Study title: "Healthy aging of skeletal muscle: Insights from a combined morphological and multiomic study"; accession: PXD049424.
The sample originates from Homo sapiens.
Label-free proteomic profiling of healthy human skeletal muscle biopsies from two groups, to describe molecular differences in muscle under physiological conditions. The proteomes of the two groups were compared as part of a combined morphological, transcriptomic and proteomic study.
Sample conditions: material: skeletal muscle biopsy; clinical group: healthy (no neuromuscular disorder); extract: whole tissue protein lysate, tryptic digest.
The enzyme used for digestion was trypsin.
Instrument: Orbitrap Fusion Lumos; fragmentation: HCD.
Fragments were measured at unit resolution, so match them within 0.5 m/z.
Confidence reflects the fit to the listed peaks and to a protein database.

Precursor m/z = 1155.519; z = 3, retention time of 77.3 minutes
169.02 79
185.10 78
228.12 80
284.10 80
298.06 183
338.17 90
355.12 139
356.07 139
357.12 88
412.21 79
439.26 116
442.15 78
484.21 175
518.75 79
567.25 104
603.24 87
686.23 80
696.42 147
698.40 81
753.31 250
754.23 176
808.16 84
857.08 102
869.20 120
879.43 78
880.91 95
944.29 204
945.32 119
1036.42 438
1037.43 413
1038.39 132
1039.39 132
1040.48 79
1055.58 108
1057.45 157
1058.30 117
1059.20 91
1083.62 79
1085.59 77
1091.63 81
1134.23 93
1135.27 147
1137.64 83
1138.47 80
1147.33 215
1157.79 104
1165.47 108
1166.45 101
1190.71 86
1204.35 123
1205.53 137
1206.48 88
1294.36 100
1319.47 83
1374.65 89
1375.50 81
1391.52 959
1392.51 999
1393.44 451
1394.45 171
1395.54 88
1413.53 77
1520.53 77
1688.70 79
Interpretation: SPAEVSDEELFLSADEGPAEPEEPADWQTYR (confidence 98%)
Elemental formula: C151H218N36O58 | Theoretical neutral mass: 3463.5216 Da | Matched intensity: 49% | Cleavages seen: 14 of 30 | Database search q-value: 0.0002 | Taxon: Homo sapiens | Precursor neutral mass: 3463.535 Da | Order not fixed by the main ion series: S1-P2, A3-V5, S6-D7, F11-G17, P18-A19, P21-E22, P24-D26, Y30-R31
Identified fragments: b2 = 185.10; a3 = 228.12; y4(2+) = 284.10; y2 = 338.17; y3 = 439.26; b5 = 484.21; y8(2+) = 518.75; y4 = 567.25; b7 = 686.23; y11(2+) = 696.42; y5 = 753.31; b9 = 944.29; b9 13C = 945.32; y8 = 1036.42; b10 = 1057.45; b10 13C = 1058.30; y9 = 1165.47; y9 13C = 1166.45; y21(2+) or b11 = 1204.35; y11 = 1391.52; y11 13C = 1392.51; y12 = 1520.53; y14 = 1688.70